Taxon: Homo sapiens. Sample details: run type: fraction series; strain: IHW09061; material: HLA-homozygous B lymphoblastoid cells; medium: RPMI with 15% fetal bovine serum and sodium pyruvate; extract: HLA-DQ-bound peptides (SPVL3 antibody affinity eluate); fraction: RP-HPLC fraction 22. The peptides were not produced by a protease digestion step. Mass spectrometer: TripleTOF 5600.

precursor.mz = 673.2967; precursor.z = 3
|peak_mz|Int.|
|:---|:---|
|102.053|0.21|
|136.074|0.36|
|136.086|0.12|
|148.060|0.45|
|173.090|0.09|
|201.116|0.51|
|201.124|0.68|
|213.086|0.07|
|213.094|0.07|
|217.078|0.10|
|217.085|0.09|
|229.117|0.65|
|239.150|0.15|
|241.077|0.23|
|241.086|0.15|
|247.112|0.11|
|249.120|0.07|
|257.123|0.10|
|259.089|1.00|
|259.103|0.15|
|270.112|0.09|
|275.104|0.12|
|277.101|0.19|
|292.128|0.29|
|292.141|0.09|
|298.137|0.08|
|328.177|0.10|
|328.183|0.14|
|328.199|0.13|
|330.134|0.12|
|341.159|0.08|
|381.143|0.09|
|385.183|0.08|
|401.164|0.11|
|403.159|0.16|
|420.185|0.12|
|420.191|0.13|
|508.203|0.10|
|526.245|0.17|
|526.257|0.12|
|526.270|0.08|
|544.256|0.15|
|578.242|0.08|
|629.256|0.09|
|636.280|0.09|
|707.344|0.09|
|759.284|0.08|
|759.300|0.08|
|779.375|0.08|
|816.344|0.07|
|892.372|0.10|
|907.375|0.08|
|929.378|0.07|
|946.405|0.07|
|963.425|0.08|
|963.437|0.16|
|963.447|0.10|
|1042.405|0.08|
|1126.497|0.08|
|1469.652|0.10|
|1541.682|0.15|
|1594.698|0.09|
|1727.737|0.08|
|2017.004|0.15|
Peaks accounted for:
- y1, 148.060
- y2, 277.101
- y5, 578.242
- y8, 892.372
- b2, 229.117
- b3, 328.183
- b5, 544.256
- b8, 963.437
- b9, 1126.497
- b13, 1541.682
- y2-H2O, 259.089
- b5-H2O, 526.245
- b8-NH3, 946.405
- b14-H2O, 1594.698
- a2, 201.124
- internal AT, 173.090
- internal SE, 217.078
- internal QQ, 257.123
- internal YQ, 292.128
- internal YQQ, 420.185
- internal SEYQ, 508.203
- immonium E, 102.053
- immonium Y, 136.074
Peptide: DLVSEYQQYQDATAEEE
ID confidence: 0.99
Molecular formula: C85H124N20O37 | Calculated mass: 2016.8436 Da | Precursor mass error: +12.2 ppm | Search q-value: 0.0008 | Neutral mass: 2016.868 Da | Order taken from the database: D1-L2, S4-E5, Y6-Q8, Q10-A12, A14-E15